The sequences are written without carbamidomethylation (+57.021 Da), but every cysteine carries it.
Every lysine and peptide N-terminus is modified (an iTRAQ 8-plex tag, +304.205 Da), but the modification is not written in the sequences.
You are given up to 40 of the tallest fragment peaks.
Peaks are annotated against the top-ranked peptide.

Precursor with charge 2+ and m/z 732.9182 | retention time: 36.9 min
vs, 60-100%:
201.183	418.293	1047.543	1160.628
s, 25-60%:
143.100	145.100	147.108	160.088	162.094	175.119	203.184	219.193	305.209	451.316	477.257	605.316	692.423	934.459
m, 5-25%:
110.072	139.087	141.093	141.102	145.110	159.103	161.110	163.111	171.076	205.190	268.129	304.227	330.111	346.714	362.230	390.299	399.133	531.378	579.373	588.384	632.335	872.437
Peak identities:
175.12,y1 +R
632.34,y6
934.46,y10
1047.54,y11 +L
418.29,b1 +L
531.38,b2 +L
390.30,a1
Candidates, best first:
#1 LLGSASPSSSVR, probable
Elemental formula: C55[13C]7H109N18[15N]O21; Precursor mass error: -2.2 ppm; From protein: Peripherin (PRPH, P41219); Measured neutral mass: 1463.822 Da; Order not shown by the fragments: G3-S6, P7-V11

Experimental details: Derived from Homo sapiens. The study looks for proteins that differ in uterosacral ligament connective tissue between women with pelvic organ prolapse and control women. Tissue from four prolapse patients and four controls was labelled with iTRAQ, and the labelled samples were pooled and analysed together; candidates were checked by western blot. The digesting enzyme was trypsin. What were the spectra measured on? Q Exactive.